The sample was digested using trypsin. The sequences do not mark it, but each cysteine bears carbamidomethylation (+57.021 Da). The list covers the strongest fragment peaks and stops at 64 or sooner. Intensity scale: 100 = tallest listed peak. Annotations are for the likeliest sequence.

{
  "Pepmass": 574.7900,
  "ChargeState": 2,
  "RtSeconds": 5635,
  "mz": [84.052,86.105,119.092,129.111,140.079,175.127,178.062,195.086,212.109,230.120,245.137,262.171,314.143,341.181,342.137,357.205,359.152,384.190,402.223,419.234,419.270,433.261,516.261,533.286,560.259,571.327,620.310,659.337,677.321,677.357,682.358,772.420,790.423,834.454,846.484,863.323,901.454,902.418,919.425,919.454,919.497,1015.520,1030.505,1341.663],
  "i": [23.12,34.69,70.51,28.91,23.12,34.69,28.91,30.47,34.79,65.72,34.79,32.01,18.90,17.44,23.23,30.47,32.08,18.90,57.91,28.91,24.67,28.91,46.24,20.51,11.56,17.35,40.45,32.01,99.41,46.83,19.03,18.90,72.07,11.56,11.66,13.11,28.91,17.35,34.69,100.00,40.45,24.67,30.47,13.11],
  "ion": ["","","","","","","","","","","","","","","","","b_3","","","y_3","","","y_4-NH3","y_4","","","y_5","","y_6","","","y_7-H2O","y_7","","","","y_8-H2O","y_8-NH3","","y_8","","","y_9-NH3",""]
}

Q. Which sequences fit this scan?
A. TQELGSNPFR
Reliability: 0.99

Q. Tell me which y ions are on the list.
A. y3, y4, y5, y6, y7 and y8.

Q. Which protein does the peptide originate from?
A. SabA N-terminal extracellular adhesion domain-containing protein (BB468_00485, A0AB36S469, Helicobacter pylori), residues 513 to 522; number of other genes with the same peptide: 7.

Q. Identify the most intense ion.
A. The ion observed at m/z 919.454 is y_8. It represents the last 8 residues (ELGSNPFR), charge 1+.

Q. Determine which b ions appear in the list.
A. b3.